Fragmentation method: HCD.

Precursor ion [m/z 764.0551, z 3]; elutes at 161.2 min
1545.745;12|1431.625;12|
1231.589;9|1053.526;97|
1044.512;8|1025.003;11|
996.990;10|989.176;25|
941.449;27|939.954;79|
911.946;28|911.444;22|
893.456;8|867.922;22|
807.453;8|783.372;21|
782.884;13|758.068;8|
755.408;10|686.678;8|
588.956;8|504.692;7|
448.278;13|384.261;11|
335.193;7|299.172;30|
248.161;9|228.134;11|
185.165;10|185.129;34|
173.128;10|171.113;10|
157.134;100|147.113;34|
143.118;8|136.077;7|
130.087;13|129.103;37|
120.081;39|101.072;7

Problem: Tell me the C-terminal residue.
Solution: K, lysine.

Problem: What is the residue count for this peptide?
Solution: Residues: 22.

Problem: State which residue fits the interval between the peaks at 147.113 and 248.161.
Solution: Observed 101.048, residue mass 101.048, matched to threonine (T).

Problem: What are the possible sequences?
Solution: ALGGLGSGIC[+57.0215]PNRETLMDLSTK
Posterior probability: 0.99

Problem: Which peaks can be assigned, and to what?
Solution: y1-H2O 129.103; y1-NH3 130.087; int. LG-CO 143.118; y1 147.113; a2 157.134; int. LG 171.113; b2 185.129; int. LGG 228.134; y2 248.161; b4 299.172; y3 335.193; y4 448.278; y13²⁺ 782.884; y15²⁺ 867.922; y16²⁺ 911.444; y16²⁺ M+1 911.946; y17²⁺ 939.954; y19²⁺ 1025.003; y20-H2O²⁺ 1044.512; y20²⁺ 1053.526

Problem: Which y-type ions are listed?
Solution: y1, y2, y3, y4, y13, y15, y16, y17, y19 and y20.

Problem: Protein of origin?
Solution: Carbamoyl-phosphate synthase [ammonia], mitochondrial (CPS1, P31327), residues 591 to 612.